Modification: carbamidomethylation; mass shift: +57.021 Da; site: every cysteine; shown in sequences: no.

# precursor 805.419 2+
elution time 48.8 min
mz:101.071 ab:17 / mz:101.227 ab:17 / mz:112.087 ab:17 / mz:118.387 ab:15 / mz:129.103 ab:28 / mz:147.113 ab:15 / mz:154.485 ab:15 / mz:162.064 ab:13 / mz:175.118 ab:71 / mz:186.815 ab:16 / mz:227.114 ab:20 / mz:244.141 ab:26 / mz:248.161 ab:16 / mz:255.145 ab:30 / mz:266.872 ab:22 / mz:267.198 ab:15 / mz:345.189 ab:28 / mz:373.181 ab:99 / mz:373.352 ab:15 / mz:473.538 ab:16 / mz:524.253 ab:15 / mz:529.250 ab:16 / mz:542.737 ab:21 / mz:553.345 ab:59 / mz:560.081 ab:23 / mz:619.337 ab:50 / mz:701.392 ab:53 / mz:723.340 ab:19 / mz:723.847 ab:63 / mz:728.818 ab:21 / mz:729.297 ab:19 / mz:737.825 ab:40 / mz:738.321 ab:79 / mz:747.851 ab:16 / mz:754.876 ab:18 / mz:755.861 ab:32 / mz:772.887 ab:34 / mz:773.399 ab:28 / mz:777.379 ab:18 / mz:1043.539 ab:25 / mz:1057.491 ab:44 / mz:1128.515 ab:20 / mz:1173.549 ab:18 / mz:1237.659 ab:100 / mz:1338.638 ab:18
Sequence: SREPPPTYEAPLPR [90%]
Monoisotopic mass: 1608.8260 Da
Stretches of unproven order: S1-R2, P6-E9, P11-P13
Fragment matches:
| m/z | ion |
|---|---|
| 112.09 | imm R-NH3 |
| 175.12 | y1 |
| 227.11 | b2-NH3 |
| 244.14 | b2 |
| 255.15 | y2-NH3 |
| 345.19 | a3 |
| 373.18 | b3 |
| 529.25 | b9++ |
| 553.35 | y5 |
| 619.34 | y11++ |
| 1043.54 | y9 |
| 1057.49 | b9 |
| 1128.52 | b10 |
| 1237.66 | y11 |

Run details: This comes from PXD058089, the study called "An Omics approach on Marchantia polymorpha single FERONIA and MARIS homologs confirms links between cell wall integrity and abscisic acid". Sampled organism(s): Marchantia polymorpha. Sample conditions: run type: fraction series; material: thallus with rhizoids; pooled conditions: Tak-1, Tak-2, Mpfer-1, Mpmri-1; extract: strong cation exchange fractionation; fraction: SCX fraction 8. Proteins were digested with trypsin. Fragmentation: HCD; instrument: Q Exactive Plus.